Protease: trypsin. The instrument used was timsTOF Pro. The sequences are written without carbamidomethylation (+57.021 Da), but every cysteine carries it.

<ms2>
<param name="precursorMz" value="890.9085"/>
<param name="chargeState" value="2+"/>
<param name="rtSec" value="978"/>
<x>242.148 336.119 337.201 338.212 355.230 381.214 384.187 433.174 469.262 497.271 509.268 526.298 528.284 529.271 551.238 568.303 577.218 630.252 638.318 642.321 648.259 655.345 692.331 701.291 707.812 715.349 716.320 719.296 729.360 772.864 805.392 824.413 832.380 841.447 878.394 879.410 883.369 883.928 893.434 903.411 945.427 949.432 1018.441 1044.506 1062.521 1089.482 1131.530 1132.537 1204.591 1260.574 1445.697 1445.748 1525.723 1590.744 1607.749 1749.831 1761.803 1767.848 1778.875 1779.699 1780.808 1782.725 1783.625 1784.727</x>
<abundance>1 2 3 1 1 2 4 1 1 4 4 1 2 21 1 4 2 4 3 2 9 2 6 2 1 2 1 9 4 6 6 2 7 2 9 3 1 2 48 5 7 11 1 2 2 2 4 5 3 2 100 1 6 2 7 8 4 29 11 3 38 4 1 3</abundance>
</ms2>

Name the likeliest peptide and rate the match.
  DGYPGSAALADAYPDAAR: very strong

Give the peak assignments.
336.119: b3, 384.187: internal PGSAA, 433.174: b4, 497.271: internal PGSAAL, 529.271: y5, 577.218: b6, 630.252: b7-H2O, 648.259: b7, 692.331: y6, 701.291: b8-H2O, 719.296: b8, 832.380: b9, 878.394: y8, 903.411: b10, 949.432: y9, 1018.441: b11, 1044.506: y10-H2O, 1062.521: y10, 1089.482: b12, 1204.591: y12, 1445.697: y15, 1590.744: y16-H2O, 1780.808: prec

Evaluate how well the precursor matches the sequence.
Theoretical m/z 890.9105; mass error -2.2 ppm.

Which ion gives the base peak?
m/z 1445.697 is y15: the last 15 residues (PGSAALADAYPDAAR), charge 1+.

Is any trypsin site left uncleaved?
None.

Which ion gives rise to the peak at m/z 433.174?
Peak at m/z 433.174, assigned b4: the first 4 residues (DGYP), charge 1+.